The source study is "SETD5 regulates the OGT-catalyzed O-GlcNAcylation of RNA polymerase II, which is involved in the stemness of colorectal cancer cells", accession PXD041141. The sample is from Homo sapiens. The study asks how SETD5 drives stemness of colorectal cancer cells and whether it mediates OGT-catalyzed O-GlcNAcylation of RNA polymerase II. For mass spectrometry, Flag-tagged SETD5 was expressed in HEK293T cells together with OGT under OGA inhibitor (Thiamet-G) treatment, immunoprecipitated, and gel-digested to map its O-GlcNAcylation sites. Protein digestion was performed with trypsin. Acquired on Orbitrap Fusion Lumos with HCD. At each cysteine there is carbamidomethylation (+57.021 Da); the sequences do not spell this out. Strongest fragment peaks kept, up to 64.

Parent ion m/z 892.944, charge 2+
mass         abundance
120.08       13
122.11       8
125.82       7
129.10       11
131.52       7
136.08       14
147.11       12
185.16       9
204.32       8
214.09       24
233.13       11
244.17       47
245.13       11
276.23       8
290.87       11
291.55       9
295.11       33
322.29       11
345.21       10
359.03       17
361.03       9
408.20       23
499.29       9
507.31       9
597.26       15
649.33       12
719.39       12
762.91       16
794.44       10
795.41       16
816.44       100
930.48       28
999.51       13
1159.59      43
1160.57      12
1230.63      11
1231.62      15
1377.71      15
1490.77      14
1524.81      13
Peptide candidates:
  FM[Oxidation]LFATQNPPGLYGGR [90%]
Elemental formula: C82H121N21O22S
Matched intensity: 45%
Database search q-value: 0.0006
From protein: Midasin (MDN1, Q9NU22)
Protein positions: 1189-1204
Protein's organism: Homo sapiens
Precursor neutral mass: 1783.873 Da
Stretches of unproven order: F1-M2, T6-Q7, P10-R16
Ions assigned: 816.44 is y8 | 1159.59 is y11 | 295.11 is b2 | 930.48 is y9 | 408.20 is b3 | 1231.62 is y12 13C | 1490.77 is y14 | 136.08 is immonium Y | 120.08 is immonium F | 719.39 is y7 | 1230.63 is y12